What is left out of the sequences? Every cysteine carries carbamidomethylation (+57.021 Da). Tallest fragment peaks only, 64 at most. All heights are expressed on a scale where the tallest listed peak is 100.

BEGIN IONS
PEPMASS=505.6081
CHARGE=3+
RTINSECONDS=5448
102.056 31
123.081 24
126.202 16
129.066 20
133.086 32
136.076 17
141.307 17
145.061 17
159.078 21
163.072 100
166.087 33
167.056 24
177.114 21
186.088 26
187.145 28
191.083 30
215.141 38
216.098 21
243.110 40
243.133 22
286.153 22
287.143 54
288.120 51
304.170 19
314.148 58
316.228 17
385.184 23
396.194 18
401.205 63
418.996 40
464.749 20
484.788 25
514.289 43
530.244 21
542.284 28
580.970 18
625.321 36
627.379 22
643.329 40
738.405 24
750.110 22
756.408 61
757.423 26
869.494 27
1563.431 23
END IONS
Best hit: ITGEILEIVAGANASG (prob. 90%)
Elemental formula: C65H111N17O24
Mass error: +2.4 ppm
Measured neutral mass: 1513.802 Da
Residues whose order the peaks leave open: I1-T2, G3-E4, V9-A14, S15-G16
Ions assigned: 102.056 (immonium E), 145.061 (y2-H2O), 163.072 (y2), 187.145 (a2), 215.141 (b2), 216.098 (y3-H2O), 243.110 (internal-GAN), 288.120 (internal-TGE), 314.148 (internal-AGAN), 401.205 (b4), 514.289 (b5), 627.379 (b6), 738.405 (b7-H2O), 756.408 (b7), 869.494 (b8)

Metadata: Sampled organism(s): Marchantia polymorpha. The digestion used trypsin. The instrument in this experiment was Q Exactive; ions were fragmented by HCD.